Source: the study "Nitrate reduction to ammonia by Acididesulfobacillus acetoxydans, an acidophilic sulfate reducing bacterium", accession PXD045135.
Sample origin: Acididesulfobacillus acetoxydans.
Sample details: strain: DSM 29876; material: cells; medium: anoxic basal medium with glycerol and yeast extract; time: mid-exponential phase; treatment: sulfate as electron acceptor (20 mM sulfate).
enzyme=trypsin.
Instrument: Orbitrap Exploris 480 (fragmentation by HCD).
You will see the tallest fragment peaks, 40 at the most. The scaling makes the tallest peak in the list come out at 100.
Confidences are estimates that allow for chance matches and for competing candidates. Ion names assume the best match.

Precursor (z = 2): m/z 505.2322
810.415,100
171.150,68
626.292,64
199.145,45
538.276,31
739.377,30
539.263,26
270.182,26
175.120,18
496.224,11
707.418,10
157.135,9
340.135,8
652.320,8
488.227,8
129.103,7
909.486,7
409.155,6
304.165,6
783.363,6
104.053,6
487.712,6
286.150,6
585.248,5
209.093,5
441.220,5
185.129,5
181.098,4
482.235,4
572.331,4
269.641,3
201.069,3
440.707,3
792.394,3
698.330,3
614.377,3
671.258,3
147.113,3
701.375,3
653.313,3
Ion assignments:
175.12	y1
304.17	y2
441.22	y3
538.28	y4
269.64	y4++
652.32	y5
783.36	y6
440.71	y7++
286.15	y2-H2O
209.09	b2-H2O
340.14	b3-H2O
496.22	p-H2O++
104.05	Imm-M
Top hit: EPMNPHER (high)
Chemical formula: C41H64N14O14S
Intensity explained: 20%
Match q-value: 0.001
Protein match: RNA-binding protein KhpB (khpB, A0A8S0W1S5)
Organism: Acididesulfobacillus acetoxydans
Measured neutral mass: 1008.450 Da
Termini: one end was not made by the enzyme
Stretches of unproven order: none